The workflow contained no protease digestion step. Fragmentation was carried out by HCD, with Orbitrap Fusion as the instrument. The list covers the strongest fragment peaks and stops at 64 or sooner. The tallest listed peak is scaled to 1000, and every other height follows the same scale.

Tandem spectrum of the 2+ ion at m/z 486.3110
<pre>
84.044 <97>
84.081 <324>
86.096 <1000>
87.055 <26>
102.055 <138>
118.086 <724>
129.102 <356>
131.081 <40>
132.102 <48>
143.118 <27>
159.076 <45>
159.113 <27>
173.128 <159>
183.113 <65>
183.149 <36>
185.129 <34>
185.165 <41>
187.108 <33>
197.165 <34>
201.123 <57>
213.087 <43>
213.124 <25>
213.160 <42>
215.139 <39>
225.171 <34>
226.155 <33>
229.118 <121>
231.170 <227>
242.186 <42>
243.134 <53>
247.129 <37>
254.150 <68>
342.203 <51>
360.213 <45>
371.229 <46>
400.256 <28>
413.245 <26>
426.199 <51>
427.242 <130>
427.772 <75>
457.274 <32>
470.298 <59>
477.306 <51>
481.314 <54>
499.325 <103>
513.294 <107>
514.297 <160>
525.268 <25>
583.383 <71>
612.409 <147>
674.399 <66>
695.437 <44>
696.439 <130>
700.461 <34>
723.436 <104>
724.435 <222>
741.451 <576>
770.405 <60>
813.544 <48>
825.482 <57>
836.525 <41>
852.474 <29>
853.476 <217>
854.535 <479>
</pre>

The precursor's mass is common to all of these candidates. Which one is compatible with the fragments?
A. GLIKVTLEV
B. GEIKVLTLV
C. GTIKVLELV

C (GTIKVLELV). The b and y ion matches total 6 for A, 6 for B and 13 for C.

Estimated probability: 99%
Identified fragments: immonium L/I at 86.096, y1 at 118.086, b7 at 741.451, b8 at 854.535, immonium K-NH3 at 84.081, y2 at 231.170, b6 at 612.409, immonium E at 102.055, b7-H2O at 723.436, b5 at 499.325, immonium E-H2O at 84.044, b8(2+) at 427.772, b3-H2O at 254.150, internal-KVLE at 470.298, b5-H2O at 481.314, internal-LE at 243.134, precursor-H2O(2+) at 477.306, y3-H2O at 342.203, y7 at 813.544, b7(2+) at 371.229, y3 at 360.213, b2 at 159.076, y2-H2O at 213.160, internal-IK at 242.186, b8-H2O at 836.525, a2 at 131.081, internal-TI at 215.139, y6 at 700.461, b4 at 400.256